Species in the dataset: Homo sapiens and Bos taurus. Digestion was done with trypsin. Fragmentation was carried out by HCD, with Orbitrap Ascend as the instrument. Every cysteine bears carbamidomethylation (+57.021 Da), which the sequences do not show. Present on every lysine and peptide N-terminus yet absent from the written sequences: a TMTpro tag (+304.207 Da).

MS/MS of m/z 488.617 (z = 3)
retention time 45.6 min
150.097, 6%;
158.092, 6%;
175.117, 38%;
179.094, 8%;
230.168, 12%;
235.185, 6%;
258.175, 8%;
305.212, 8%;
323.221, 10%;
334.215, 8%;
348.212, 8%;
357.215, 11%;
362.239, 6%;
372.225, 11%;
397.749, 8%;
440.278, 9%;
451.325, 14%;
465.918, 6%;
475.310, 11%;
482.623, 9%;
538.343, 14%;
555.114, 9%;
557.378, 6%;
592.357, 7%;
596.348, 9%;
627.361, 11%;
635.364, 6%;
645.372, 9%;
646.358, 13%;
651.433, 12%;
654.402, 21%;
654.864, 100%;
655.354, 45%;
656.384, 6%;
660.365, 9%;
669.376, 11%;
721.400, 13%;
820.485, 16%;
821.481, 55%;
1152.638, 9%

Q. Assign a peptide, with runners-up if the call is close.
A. {"LSSEVEALRR": "confident"}

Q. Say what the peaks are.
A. 175.117 [y1] | 258.175 [y4^2] | 372.225 [y6^2] | 592.357 [b3] | 721.400 [b4] | 820.485 [b5] | 645.372 [b9^2] | 158.092 [y1-NH3] | 627.361 [y5-NH3] | 482.623 [precursor-H2O^3] | 305.212 [cleaved tag]

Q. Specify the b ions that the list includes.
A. b3, b4, b5 and b9.

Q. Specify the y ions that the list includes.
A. y1, y4 and y6.

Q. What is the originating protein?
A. Desmoplakin (DSP, P15924, Homo sapiens), residues 1657 to 1666.